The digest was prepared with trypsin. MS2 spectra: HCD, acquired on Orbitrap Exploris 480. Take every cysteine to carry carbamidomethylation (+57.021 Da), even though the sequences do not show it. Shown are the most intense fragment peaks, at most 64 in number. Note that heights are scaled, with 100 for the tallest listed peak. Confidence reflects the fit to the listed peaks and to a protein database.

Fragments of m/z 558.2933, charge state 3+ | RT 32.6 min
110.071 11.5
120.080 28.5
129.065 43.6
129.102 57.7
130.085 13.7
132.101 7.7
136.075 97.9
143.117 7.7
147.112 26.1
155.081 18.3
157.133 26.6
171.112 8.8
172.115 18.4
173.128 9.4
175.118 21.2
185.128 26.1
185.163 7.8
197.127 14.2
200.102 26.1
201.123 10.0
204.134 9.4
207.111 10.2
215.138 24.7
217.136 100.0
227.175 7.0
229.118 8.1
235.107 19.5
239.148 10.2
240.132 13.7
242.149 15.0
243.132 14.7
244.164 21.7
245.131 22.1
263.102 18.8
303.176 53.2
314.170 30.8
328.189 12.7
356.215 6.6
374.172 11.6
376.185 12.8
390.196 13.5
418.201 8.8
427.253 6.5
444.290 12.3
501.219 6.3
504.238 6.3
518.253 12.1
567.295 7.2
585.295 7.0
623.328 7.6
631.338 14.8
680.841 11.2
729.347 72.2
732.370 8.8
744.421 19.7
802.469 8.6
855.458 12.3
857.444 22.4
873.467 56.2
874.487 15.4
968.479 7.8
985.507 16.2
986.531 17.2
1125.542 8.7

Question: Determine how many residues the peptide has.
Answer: It contains 15 residues.

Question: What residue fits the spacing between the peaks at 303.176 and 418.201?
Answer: For a gap of 115.025, the match is aspartate (D), with residue mass 115.027.

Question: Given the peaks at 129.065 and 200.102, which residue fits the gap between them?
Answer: Measured gap 71.037 versus residue mass 71.037: a match to alanine (A).

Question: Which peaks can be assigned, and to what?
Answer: y1 +R at 175.12; y2 +Q at 303.18; y3 +D at 418.20; y6 +PVD at 729.35; y7 +K at 857.44; y8 +Q at 985.51; y10 2+ +FL at 623.33; y11 2+ +D at 680.84; b2 +AG at 129.07; b3 +A at 200.10; y8-NH3 at 968.48; GAI internal at 242.15; IDF internal at 376.19; Imm-F at 120.08

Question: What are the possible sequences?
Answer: AGAIDFLQKPVDDQR (0.99)